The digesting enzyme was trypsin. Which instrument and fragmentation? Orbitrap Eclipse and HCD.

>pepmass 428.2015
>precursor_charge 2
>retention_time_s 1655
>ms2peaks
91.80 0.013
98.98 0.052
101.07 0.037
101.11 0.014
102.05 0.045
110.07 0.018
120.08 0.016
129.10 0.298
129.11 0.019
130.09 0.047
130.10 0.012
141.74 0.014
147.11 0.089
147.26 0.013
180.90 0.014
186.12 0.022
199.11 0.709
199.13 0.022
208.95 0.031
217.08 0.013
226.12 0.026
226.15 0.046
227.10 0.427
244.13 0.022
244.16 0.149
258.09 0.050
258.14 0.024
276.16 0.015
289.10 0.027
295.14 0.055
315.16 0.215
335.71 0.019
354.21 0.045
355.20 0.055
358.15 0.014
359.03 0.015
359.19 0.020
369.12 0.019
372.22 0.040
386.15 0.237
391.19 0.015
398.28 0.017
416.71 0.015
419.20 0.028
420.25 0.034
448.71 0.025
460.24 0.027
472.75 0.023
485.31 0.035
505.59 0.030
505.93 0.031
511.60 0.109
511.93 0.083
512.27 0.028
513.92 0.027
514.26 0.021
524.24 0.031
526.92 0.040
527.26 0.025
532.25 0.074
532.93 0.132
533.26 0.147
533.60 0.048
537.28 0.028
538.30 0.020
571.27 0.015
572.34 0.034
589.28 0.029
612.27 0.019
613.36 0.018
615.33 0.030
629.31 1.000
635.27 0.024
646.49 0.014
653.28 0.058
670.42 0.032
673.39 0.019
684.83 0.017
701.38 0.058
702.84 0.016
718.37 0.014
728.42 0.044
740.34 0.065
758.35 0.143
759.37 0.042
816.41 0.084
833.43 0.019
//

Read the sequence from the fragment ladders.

The precursor is at m/z 428.2015, its charge is 2+, and its neutral mass is 854.388 Da.

The y ions, taken from the C-terminus, build up from water plus a proton (19.018):
y1 147.11: +128.09 = K
y2 244.16: +97.05 = P
y3 372.22: +128.06 = Q
y4 532.25: +160.03 = C(+57.02)
y5 629.31: +97.06 = P
y6 758.35: +129.04 = E
What is left from the last y ion to MH+: 97.05 = P

The assignment is PEPC(cam)QPK, and calculation gives its mass as 854.396 Da.

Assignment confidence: secure, 99%
Marked peaks: 147.11 -> y1, 244.16 -> y2, 372.22 -> y3, 532.25 -> y4, 629.31 -> y5, 315.16 -> y5++, 758.35 -> y6, 227.10 -> b2, 129.10 -> y1-H2O, 130.09 -> y1-NH3, 226.15 -> y2-H2O, 354.21 -> y3-H2O, 355.20 -> y3-NH3, 740.34 -> y6-H2O, 199.11 -> a2, 419.20 -> precursor-H2O++, 226.12 -> internal QP, 258.09 -> internal PC(cam), 289.10 -> internal C(cam)Q, 386.15 -> internal PC(cam)Q, 101.07 -> imm. Q, 101.11 -> imm. K, 102.05 -> imm. E